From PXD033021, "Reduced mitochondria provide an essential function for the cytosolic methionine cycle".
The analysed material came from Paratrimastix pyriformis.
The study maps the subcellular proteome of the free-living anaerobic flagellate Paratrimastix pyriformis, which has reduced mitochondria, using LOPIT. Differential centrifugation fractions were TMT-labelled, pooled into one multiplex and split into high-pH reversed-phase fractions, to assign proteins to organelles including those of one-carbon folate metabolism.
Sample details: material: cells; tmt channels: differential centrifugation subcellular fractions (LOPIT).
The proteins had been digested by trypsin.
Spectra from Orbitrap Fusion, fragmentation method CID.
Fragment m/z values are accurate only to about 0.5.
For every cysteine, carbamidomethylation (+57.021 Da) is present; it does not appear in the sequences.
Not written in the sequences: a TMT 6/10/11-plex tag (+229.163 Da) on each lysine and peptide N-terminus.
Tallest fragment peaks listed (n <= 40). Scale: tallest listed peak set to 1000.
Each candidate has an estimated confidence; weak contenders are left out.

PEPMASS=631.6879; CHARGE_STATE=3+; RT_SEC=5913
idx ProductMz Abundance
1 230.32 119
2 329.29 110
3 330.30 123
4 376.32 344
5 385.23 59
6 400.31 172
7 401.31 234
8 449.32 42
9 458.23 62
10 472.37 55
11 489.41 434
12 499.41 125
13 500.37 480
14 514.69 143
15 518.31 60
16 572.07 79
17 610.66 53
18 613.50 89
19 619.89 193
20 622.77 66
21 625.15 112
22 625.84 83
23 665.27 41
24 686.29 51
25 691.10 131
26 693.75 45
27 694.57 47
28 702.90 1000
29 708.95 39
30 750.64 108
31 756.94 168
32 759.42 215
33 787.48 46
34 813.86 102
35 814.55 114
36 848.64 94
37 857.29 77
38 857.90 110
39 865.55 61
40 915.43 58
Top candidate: EAQQTQIDNFIK, almost certain
Modified residues: only the fixed ones | Formula: C78[13C]8H139N19[15N]2O26 | Monoisotopic mass: 1892.0409 Da | Error: +0.5 ppm | Explained intensity: 45% | Bonds covered: 6 of 11 | Protein match: PARP-type domain-containing protein (PAPYR_1744, A0ABQ8USX8) | Protein positions: 72-83 | Protein's organism: Paratrimastix pyriformis | Observed mass: 1892.042 Da | Termini: one end was not made by the enzyme
What each peak is: y1 = 376.32 | b6-H2O++ = 449.32 | b6++ = 458.23 | y2-NH3 = 472.37 | y2 = 489.41 | b7++ = 514.69 | precursor-H2O+++ = 625.84 | b4 = 686.29 | b10++ = 702.90 | y4 or b11-H2O++ = 750.64 | b5 = 787.48 | y5-NH3 = 848.64 | y5 = 865.55 | b6 = 915.43